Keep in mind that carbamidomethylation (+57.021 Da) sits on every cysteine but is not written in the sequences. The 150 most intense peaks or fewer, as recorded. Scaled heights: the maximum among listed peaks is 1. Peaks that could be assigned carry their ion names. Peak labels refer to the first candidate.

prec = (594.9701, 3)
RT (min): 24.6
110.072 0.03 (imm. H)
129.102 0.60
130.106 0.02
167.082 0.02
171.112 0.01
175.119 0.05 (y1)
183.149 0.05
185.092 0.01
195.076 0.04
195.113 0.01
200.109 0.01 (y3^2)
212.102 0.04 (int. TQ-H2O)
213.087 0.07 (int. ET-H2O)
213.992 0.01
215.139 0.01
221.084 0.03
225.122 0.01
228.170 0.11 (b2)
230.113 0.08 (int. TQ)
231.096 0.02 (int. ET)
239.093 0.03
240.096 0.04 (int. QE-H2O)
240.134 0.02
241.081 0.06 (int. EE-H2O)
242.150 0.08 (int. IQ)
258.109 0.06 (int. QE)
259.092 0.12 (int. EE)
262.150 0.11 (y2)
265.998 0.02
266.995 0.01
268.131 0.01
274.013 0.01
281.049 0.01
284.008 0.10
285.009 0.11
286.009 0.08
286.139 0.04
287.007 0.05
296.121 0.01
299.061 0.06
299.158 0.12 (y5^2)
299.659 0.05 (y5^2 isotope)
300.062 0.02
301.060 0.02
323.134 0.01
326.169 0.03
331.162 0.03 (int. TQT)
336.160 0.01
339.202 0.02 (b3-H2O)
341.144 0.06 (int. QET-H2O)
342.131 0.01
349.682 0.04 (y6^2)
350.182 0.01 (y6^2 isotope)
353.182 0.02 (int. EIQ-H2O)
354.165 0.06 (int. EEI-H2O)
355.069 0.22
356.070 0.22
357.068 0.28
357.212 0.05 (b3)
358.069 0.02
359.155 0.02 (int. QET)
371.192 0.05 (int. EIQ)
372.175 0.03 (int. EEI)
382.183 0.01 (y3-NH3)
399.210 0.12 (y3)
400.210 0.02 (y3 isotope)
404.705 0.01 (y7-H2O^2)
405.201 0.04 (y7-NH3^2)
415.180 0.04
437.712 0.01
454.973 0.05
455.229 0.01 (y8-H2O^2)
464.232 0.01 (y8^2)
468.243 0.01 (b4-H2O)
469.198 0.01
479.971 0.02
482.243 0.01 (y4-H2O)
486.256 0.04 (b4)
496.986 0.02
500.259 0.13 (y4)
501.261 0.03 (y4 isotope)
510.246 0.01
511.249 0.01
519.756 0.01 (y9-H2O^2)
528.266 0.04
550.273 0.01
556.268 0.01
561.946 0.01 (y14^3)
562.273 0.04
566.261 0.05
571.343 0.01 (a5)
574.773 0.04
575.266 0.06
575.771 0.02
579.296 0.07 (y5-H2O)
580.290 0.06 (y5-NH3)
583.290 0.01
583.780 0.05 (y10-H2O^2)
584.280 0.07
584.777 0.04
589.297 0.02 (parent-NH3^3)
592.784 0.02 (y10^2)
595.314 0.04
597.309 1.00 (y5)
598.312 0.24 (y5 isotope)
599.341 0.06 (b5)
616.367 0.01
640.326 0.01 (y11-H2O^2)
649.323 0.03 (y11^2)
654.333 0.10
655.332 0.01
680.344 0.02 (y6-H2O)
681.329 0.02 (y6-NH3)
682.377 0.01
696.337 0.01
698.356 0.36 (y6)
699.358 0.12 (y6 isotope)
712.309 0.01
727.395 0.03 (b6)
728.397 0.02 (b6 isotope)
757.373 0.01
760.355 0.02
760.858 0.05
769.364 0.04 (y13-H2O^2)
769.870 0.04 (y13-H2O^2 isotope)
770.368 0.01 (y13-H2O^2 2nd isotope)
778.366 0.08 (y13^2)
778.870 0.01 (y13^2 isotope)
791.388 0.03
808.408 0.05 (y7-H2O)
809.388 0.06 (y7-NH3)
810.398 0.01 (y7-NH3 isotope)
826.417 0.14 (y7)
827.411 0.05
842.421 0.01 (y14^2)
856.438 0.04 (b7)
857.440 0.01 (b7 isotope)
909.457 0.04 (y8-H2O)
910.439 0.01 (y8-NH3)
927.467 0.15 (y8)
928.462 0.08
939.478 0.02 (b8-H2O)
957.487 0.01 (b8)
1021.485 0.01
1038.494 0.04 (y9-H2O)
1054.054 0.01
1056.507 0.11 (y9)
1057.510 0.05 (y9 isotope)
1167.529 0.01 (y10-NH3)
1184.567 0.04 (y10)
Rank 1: VKEEIQETQTPTHSR, firm, 99%
Formula: C74H123N23O28; Calculated mass: 1781.8908 Da; Protein match: MKI67 FHA domain-interacting nucleolar phosphoprotein (NIFK, Q9BYG3); Residues whose order the peaks leave open: none

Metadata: The sample derives from Homo sapiens. For these spectra the fragmentation method was HCD.